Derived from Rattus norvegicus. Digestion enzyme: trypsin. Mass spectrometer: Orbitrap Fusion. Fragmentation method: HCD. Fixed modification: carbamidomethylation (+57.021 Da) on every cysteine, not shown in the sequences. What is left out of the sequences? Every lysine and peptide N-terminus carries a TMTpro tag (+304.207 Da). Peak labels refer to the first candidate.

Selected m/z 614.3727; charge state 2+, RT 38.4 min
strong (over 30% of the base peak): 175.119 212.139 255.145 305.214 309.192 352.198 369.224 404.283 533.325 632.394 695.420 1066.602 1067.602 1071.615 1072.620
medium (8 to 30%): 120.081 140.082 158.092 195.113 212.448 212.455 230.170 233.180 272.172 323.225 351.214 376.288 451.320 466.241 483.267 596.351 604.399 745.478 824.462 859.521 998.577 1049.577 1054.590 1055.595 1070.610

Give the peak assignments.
{"158.09": "y1-NH3", "175.12": "y1", "195.11": "int PP", "255.15": "y2-NH3", "272.17": "y2", "305.21": "intact tag", "351.21": "y3-H2O", "352.20": "y3-NH3", "369.22": "y3", "376.29": "a1", "404.28": "b1", "466.24": "y4-NH3", "483.27": "y4", "533.33": "b2", "596.35": "y5", "604.40": "a3", "632.39": "b3", "695.42": "y6", "745.48": "b4", "824.46": "y7", "859.52": "b5"}

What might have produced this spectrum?
VEVLNPPR, probability 0.99

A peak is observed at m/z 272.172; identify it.
m/z 272.172 = y2; the last 2 residues (PR), charge 1+.